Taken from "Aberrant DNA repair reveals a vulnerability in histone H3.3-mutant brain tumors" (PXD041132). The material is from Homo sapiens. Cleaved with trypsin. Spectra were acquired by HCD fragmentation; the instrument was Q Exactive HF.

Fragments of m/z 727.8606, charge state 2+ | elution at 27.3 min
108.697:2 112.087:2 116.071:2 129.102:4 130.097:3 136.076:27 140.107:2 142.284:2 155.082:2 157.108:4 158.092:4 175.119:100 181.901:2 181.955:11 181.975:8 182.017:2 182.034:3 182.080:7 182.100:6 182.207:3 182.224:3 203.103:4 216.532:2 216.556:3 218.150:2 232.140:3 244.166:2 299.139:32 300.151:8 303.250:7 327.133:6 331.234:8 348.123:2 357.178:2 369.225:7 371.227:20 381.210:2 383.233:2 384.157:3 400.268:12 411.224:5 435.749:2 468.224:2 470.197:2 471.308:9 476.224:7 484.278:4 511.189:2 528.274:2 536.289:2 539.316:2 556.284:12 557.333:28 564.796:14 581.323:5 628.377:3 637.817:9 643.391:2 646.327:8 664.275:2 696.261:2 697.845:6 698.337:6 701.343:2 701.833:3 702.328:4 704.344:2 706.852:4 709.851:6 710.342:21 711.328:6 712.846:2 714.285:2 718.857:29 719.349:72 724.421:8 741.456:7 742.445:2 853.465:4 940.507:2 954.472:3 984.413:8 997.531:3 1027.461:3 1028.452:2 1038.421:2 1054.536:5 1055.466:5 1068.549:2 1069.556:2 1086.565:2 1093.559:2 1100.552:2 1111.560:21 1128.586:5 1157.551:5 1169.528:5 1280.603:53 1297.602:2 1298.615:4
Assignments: 175.119 y1 +R, 400.268 y3 +PK, 471.308 y4 +A, 741.456 y7 +GGR, 371.227 y7^2, 435.749 y8^2 +E, 536.289 y11^2 +GGS, 1128.586 y12 +G, 564.796 y12^2, 646.327 y13^2 +Y, 327.133 b2 +YY, 384.157 b3 +G, 714.285 b7, 984.413 b10 +GGR, 1055.466 b11 +A, 1280.603 b13 +PK, 157.108 y1-H2O, 158.092 y1-NH3, 383.233 y3-NH3, 724.421 y7-NH3, 853.465 y8-NH3, 940.507 y9-NH3, 997.531 y10-NH3, 1054.536 y11-NH3, 1111.560 y12-NH3, 556.284 y12-NH3^2, 637.817 y13-NH3^2, 696.261 b7-H2O, 1038.421 b11-NH3, 299.139 a2, 1027.461 a11, 718.857 parent-H2O^2, 719.349 parent-NH3^2, 112.087 immonium R-NH3, 136.076 immonium Y
Proposed peptide: YYGGGSEGGRAPKR
Est. probability: 99%
Mods: none; Elemental formula: C62H95N21O20; Monoisotopic mass: 1453.7062 Da; Share of listed intensity explained: 65%; Bonds covered: 8 of 13; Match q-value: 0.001; Source protein: Heterogeneous nuclear ribonucleoprotein L (HNRNPL, P14866); Protein positions: 47-60; Species: Homo sapiens; Observed mass: 1453.707 Da; Residues whose order the peaks leave open: G4-S6, G8-R10, P12-K13